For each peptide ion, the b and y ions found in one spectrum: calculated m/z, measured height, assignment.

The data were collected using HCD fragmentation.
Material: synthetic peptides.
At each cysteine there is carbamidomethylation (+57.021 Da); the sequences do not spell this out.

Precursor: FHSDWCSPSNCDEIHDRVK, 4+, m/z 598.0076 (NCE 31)
147.1128 3 y1
246.1812 2 y2
285.1346 24 b2
327.6877 5 y5++
337.1401 8 b5++
372.1666 4 b3
384.2298 3 y6++
402.2823 9 y3
417.1554 4 b6++
448.7511 3 y7++
487.1936 13 b4
490.5649 37 y12+++
517.3093 10 y4
519.5756 3 y13+++
586.2798 9 y9++
643.3013 15 y10++
654.3682 16 y5
673.2729 14 b5
686.8173 35 y11++
735.3437 100 y12++
767.4523 6 y6
778.8597 30 y13++
833.3035 8 b6
896.4948 7 y7
920.3356 7 b7
1011.5218 4 y8
1171.5525 3 y9
1372.6274 2 y11

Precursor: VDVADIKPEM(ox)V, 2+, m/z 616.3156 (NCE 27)
118.0863 4 y1
215.1026 92 b2
265.1216 14 y2
314.1711 73 b3
385.2082 18 b4
394.1642 2 y3
459.7337 2 y8++
491.2170 71 y4
500.2351 22 b5
509.2679 15 y9++
557.7761 4 b10++
566.7814 1 y10++
613.3192 11 b6
619.3120 50 y5
732.3961 50 y6
741.4141 1 b7
847.4230 86 y7
918.4601 100 y8
967.5095 5 b9
1017.5285 31 y9
1114.5449 3 b10
1132.5554 17 y10

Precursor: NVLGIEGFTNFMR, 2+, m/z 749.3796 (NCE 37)
175.1190 30 y1
214.1186 84 b2
306.1594 9 y2
327.2027 21 b3
384.2242 18 b4
453.2278 9 y3
567.2708 8 y4
668.3185 17 y5
815.3868 12 y6
872.4083 79 y7
1001.4509 78 y8
1114.5350 28 y9
1171.5564 100 y10
1284.6405 52 y11

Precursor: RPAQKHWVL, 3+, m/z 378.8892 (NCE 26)
132.1019 50 y1
231.1703 6 y2
254.1611 8 b2
325.1983 8 b3
359.7090 31 b6++
452.7487 100 b7++
453.2568 54 b4
502.2829 66 b8++
581.3518 17 b5
682.4035 5 y5
718.4107 12 b6

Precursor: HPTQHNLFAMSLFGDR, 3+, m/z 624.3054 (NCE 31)
175.1190 14 y1
235.1190 11 b2
301.1457 15 b5++
347.1674 7 y3
358.1672 100 b6++
414.7092 62 b7++
464.2252 6 b4
488.2434 22 b8++
494.2358 21 y4
523.7620 29 b9++
589.2822 4 b10++
601.2841 9 b5
607.3198 14 y5
632.7982 3 b11++
694.3519 40 y6
704.3455 2 y12++
715.3270 5 b6
818.8987 2 y14++
825.3923 39 y7
828.4111 5 b7
867.4250 12 y15++
896.4294 54 y8
975.4796 2 b8
1043.4979 40 y9
1046.5166 3 b9
1156.5819 10 y10
1270.6249 6 y11
1407.6838 2 y12

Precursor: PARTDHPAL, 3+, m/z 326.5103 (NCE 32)
132.1019 14 y1
163.1028 1 b3++
169.0972 18 b2
203.1390 7 y2
271.1401 41 b5++
300.1918 7 y3
325.1983 5 b3
339.6695 59 b6++
388.1959 2 b7++
426.2459 1 b4
541.2729 100 b5
678.3318 31 b6

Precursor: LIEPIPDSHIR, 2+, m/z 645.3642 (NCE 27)
175.1190 3 y1
227.1754 61 b2
288.2030 2 y2
356.2180 22 b3
362.6905 30 y6++
419.2325 3 y7++
425.2619 3 y3
453.2708 7 b4
467.7589 35 y8++
512.2939 12 y4
532.2802 18 y9++
566.3548 4 b5
588.8222 2 y10++
627.3209 4 y5
724.3737 93 y6
837.4577 4 y7
934.5105 100 y8
1063.5531 27 y9

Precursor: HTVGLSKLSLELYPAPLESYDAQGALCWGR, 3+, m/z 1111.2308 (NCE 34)
175.1190 22 y1
232.1404 19 y2
239.1139 79 b2
338.1823 14 b3
395.2037 12 b4
418.2197 26 y3
462.2691 6 b9++
508.2878 41 b5
578.2504 32 y4
583.3324 12 b11++
595.3198 18 b6
639.8745 9 b12++
691.3344 25 y5
721.4061 7 b13++
723.4148 16 b7
762.3716 17 y6
819.3930 61 y7
836.4988 14 b8
861.8989 22 y15++
923.5309 7 b9
947.4516 38 y8
1018.4887 100 y9
1027.4755 6 y18++
1036.6150 5 b10
1133.5156 54 y10
1165.6576 12 b11
1278.7416 17 b12
1296.5790 34 y11
1383.6110 53 y12
1441.8049 34 b13
1512.6536 27 y13
1609.8948 10 b15
1625.7377 14 y14
1722.7904 48 y15
1793.8275 5 y16
1890.8802 28 y17